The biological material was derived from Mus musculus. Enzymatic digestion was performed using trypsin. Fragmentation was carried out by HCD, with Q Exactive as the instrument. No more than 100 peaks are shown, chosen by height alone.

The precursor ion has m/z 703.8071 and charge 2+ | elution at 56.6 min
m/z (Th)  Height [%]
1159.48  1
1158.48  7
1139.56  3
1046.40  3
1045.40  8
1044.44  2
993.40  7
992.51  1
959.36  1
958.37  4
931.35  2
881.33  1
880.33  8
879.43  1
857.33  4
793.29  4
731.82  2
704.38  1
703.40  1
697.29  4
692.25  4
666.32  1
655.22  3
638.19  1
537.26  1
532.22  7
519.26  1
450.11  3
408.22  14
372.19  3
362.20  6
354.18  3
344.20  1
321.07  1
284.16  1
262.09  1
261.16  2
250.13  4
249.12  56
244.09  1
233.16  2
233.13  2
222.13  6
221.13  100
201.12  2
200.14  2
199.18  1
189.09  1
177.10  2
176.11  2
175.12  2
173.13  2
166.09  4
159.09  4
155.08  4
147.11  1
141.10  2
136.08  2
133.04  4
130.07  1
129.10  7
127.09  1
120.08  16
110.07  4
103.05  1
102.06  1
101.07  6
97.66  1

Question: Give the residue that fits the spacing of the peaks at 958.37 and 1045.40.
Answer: Measured gap 87.03 versus residue mass 87.03: a match to serine (S).

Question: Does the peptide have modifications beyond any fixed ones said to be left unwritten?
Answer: Affirmative: carbamidomethylation on C6, carbamidomethylation on C7 and a diglycine remnant of ubiquitin on K9.

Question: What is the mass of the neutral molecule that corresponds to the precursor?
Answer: Subtract 1.00728 from the m/z and multiply the result by 2: 1405.600 Da.

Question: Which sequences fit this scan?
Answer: TFLSTC[+57.0215]C[+57.0215]EK[+114.0429]F
Probability correct: 99%

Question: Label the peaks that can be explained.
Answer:
166.09 → y1
408.22 → y2
537.26 → y3
697.29 → y4
857.33 → y5
958.37 → y6
1045.40 → y7
1158.48 → y8
249.12 → b2
362.20 → b3
519.26 → y3-H2O
344.20 → b3-H2O
221.13 → a2
173.13 → internal LS-CO
189.09 → internal ST
201.12 → internal LS
233.16 → internal FL-CO
261.16 → internal FL
262.09 → internal TC[+57.0215]
321.07 → internal C[+57.0215]C[+57.0215]
354.18 → internal EK[+114.0429]-H2O
372.19 → internal EK[+114.0429]
450.11 → internal C[+57.0215]C[+57.0215]E
532.22 → internal C[+57.0215]EK[+114.0429]
692.25 → internal C[+57.0215]C[+57.0215]EK[+114.0429]
102.06 → Imm-E
120.08 → Imm-F
133.04 → Imm-C(cam)
222.13 → a2+i
250.13 → b2+i
959.36 → y6+i
1046.40 → y7+i
1159.48 → y8+i

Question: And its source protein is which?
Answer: Proto-oncogene vav (Vav1, P27870), residues 77 to 86.

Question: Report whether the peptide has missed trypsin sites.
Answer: None.